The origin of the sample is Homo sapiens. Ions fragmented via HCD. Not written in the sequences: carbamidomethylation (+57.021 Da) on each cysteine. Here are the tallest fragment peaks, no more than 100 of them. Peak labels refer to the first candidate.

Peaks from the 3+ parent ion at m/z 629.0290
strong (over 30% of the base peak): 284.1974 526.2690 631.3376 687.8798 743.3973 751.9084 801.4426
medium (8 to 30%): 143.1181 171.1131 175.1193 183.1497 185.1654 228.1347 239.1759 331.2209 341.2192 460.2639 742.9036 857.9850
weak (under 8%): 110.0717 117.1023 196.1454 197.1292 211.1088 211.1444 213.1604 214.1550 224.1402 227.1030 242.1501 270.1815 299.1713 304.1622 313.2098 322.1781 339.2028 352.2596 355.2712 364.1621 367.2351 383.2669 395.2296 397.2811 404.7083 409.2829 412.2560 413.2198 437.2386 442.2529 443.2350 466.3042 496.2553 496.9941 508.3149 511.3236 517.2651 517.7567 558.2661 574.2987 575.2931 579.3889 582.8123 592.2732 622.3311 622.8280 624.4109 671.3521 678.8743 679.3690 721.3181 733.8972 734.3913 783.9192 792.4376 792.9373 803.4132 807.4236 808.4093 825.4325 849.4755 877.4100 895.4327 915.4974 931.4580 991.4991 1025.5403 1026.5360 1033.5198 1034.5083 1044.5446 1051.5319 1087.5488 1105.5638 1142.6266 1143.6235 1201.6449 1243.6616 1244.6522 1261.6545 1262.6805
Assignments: 175.1193 [y1+]; 331.2209 [y2+]; 460.2639 [y3+]; 575.2931 [y4+]; 825.4325 [y6+]; 413.2198 [y6++]; 1051.5319 [y8+]; 526.2690 [y8++]; 582.8123 [y9++]; 631.3376 [y10++]; 687.8798 [y11++]; 751.9084 [y12++]; 801.4426 [y13++]; 857.9850 [y14++]; 171.1131 [b2+]; 284.1974 [b3+]; 383.2669 [b4+]; 511.3236 [b5+]; 624.4109 [b6+]; 313.2098 [y2-H2O+]; 442.2529 [y3-H2O+]; 443.2350 [y3-NH3+]; 558.2661 [y4-NH3+]; 671.3521 [y5-NH3+]; 807.4236 [y6-H2O+]; 808.4093 [y6-NH3+]; 404.7083 [y6-NH3++]; 1033.5198 [y8-H2O+]; 1034.5083 [y8-NH3+]; 517.2651 [y8-H2O++]; 517.7567 [y8-NH3++]; 574.2987 [y9-NH3++]; 1243.6616 [y10-H2O+]; 1244.6522 [y10-NH3+]; 622.3311 [y10-H2O++]; 622.8280 [y10-NH3++]; 678.8743 [y11-H2O++]; 679.3690 [y11-NH3++]; 742.9036 [y12-H2O++]; 743.3973 [y12-NH3++]; 792.4376 [y13-H2O++]; 792.9373 [y13-NH3++]; 849.4755 [y14-NH3++]; 143.1181 [a2+]; 355.2712 [a4+]; 183.1497 [int(LP-CO)]; 185.1654 [int(LV-CO)]; 211.1444 [int(LP)]; 213.1604 [int(LV)]; 214.1550 [int(QL-CO)]; 227.1030 [int(PE)]; 228.1347 [int(VQ)]; 242.1501 [int(QL)]; 339.2028 [int(QLP)]; 341.2192 [int(LVQ)]; 364.1621 [int(PEH)]; 437.2386 [int(PLPE)]; 592.2732 [int(PEHID)]; 721.3181 [int(PEHIDE)]; 110.0717 [immonium H]
Leading candidate: GLLVQLPLPEHIDERR
Reliability: 0.99
Modified residues: none
Elemental formula: C84H141N25O24
Monoisotopic mass: 1884.0581 Da
Matched intensity: 87%
Taxon: Homo sapiens
Measured neutral mass: 1884.065 Da
Order not shown by the fragments: G1-L2, P9-E10, H11-I12